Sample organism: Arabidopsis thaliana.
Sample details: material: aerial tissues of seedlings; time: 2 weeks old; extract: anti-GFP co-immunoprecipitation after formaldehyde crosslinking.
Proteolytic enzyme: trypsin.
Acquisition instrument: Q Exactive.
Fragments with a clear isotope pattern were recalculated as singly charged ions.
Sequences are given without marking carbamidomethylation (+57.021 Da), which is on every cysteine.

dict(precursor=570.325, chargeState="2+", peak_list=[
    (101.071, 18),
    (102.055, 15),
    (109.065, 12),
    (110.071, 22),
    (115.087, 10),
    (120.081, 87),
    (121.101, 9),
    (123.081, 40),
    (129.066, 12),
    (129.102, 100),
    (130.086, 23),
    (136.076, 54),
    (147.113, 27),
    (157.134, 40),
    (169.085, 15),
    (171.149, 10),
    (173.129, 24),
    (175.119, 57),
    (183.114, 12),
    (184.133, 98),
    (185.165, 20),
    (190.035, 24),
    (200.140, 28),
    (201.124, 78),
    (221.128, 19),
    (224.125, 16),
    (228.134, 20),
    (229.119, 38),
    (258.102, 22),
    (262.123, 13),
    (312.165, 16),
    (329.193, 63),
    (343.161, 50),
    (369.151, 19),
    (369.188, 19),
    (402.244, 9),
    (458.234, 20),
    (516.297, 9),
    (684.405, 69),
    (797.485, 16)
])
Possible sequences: {"DLNLIIEPGR": 0.99}
Modified residues: none | Theoretical neutral mass: 1138.6346 Da | Matched intensity: 34% | Bonds covered: 6 of 9 | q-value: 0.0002 | Measured neutral mass: 1138.635 Da | Residues the ladder does not order: D1-L2, P8-G9
Explained peaks: 175.119 = y1, 329.193 = y3, 458.234 = y4, 684.405 = y6, 797.485 = y7, 229.119 = b2, 343.161 = b3, 312.165 = y3-NH3, 201.124 = a2, 102.055 = imm(E)